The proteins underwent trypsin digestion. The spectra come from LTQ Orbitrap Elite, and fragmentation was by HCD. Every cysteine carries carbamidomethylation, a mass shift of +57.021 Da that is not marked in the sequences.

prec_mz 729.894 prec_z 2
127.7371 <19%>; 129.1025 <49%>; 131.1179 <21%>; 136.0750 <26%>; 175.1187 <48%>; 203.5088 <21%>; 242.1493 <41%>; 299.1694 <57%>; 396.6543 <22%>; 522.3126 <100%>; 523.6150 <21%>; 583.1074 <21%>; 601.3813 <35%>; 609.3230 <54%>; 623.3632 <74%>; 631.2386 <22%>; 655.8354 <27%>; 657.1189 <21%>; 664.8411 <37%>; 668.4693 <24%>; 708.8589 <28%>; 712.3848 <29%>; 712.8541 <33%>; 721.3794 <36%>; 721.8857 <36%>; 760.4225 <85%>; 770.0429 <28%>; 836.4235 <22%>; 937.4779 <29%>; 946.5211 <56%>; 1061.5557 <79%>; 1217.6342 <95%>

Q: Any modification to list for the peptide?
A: None.

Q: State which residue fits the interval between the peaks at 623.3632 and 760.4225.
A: That is a gap of 137.0593, so it matches histidine (H) (residue mass 137.0589).

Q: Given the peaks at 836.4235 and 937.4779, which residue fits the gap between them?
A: The gap is 101.0544, which matches threonine (T), residue mass 101.0477.

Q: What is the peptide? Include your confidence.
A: LQGVDSVHTPLHR [very strong, 99%]

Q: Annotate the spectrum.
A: 522.3126: y4, 1217.6342: y11, 760.4225: y6, 1061.5557: y9, 623.3632: y5, 299.1694: b3, 946.5211: y8, 609.3230: y11++, 175.1187: y1, 242.1493: b2, 664.8411: y12-NH3++, 721.3794: precursor-NH3++, 721.8857: precursor-NH3++ isotope, 937.4779: b9, 836.4235: b8